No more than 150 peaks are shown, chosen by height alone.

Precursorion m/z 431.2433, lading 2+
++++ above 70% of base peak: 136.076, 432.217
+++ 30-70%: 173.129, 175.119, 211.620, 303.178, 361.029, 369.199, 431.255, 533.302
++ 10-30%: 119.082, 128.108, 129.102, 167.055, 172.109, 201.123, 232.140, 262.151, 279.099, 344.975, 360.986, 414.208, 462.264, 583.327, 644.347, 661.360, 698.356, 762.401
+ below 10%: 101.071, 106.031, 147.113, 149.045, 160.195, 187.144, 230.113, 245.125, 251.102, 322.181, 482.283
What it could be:
- VTQATVSR | almost certain, 99%
Calculated mass: 860.4716 Da
Precursor error: +0.5 ppm
Explained intensity: 27%
From protein: Arginine repressor (argR, P17893)
Organism: Bacillus subtilis
Precursor neutral mass: 860.472 Da
Order not fixed by the main ion series: T5-V6
Peak identities:
101.071	imm Q
173.129	a2+
175.119	y1+
201.123	b2+
245.125	y2-NH3+
262.151	y2+
322.181	y6-H2O++
462.264	y4+
533.302	y5+
661.360	y6+
762.401	y7+

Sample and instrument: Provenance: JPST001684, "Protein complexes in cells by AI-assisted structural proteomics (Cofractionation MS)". Source organism: Bacillus subtilis subsp. subtilis str. 168. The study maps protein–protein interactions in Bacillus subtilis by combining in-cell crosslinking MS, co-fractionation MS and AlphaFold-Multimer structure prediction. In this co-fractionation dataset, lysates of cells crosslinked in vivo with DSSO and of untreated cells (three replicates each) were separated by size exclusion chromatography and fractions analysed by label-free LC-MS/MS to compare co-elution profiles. Recorded for this sample: strain: 168. The digesting enzyme was trypsin. Instrument of acquisition: Q Exactive.